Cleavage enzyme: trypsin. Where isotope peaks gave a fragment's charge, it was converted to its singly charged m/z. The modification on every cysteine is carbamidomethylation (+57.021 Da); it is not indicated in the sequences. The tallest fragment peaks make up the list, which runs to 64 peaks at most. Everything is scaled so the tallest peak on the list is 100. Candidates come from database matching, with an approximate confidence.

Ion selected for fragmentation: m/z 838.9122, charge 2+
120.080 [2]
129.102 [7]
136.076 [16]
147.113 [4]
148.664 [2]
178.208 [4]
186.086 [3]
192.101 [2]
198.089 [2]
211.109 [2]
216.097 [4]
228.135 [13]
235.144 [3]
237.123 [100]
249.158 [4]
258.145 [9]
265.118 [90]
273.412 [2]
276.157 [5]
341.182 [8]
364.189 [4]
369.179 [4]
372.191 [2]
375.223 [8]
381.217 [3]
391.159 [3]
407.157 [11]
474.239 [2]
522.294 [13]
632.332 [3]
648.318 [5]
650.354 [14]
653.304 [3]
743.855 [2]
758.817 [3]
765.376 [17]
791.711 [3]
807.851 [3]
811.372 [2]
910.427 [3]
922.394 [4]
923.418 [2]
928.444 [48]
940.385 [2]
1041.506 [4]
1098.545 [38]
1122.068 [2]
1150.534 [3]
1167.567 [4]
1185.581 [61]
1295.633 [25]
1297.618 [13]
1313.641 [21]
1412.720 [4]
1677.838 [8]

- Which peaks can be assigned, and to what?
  {"immonium F": 120.080, "y1-H2O": 129.102, "immonium Y": 136.076, "y1": 147.113, "int QS-H2O": 198.089, "int QS": 216.097, "int VQ": 228.135, "a2": 237.123, "y2-H2O": 258.145, "b2": 265.118, "y2": 276.157, "b3": 364.189, "int VQSG": 372.191, "y3": 375.223, "int YDQ": 407.157, "b4-H2O": 474.239, "y4": 522.294, "y5-H2O": 632.332, "y11-H2O²⁺": 648.318, "y5": 650.354, "y6": 765.376, "y7-H2O": 910.427, "y7": 928.444, "y9": 1098.545, "y10-H2O": 1167.567, "y10": 1185.581, "y11-H2O": 1295.633, "y11": 1313.641, "y12": 1412.720}

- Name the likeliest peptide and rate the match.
  TYVQSGIYDQFVEK
Est. probability: 99%

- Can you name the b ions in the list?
  b2 and b3.

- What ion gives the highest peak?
  The peak at m/z 237.123 is the ion a2, which here means the first 2 residues (TY), charge 1+, minus CO.

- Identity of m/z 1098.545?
  Peak at m/z 1098.545, assigned y9: the last 9 residues (GIYDQFVEK), charge 1+.